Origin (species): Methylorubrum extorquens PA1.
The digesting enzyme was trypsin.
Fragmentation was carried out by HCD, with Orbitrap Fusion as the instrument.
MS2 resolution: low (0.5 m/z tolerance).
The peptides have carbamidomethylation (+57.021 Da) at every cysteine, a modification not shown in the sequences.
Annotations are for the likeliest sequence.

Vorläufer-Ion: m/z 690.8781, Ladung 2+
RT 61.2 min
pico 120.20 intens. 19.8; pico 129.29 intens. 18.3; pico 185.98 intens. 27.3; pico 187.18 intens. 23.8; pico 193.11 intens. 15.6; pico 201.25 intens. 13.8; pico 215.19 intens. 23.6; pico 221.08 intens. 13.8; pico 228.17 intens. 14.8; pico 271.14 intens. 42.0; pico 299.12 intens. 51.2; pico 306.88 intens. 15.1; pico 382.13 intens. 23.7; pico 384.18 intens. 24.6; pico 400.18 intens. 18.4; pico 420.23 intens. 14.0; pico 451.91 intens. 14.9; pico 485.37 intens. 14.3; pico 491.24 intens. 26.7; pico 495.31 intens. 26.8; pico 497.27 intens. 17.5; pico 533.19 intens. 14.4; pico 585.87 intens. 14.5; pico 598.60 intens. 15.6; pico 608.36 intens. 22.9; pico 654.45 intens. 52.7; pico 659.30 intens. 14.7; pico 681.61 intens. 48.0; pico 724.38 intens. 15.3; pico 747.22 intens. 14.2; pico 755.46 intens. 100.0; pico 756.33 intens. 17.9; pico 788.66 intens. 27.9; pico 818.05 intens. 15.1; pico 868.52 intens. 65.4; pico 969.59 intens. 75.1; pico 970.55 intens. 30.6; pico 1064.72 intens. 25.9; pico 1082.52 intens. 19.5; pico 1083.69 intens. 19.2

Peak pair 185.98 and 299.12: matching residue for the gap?
The peaks are 113.14 apart, matching leucine or isoleucine (L/I) with residue mass 113.08.

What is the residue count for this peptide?
The peptide has 14 residues.

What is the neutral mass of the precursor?
1379.742 Da, i.e. (m/z − 1.00728) × 2.

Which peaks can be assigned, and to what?
420.23 [y4], 491.24 [y5 +A], 654.45 [y6 +Y], 755.46 [y7 +T], 868.52 [y8 +L], 969.59 [y9 +T], 1082.52 [y10 +L], 598.60 [y11++ +L], 185.98 [b3 +GGA], 299.12 [b4 +L], 495.31 [b6-H2O], 608.36 [b7-H2O], 271.14 [a4], 384.18 [a5], 485.37 [a6 or y9++], 681.61 [precursor-H2O++], 756.33 [y7 iso1], 970.55 [y9 iso1]

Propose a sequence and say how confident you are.
GGALLTLTYAGSTR
Reliability: 0.99

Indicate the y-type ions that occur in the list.
y4, y5, y6, y7, y8, y9, y10 and y11.

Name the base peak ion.
Peak m/z 755.46 -> y7: the last 7 residues (TYAGSTR), charge 1+.

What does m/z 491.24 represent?
The peak at m/z 491.24 is y5: the last 5 residues (AGSTR), charge 1+.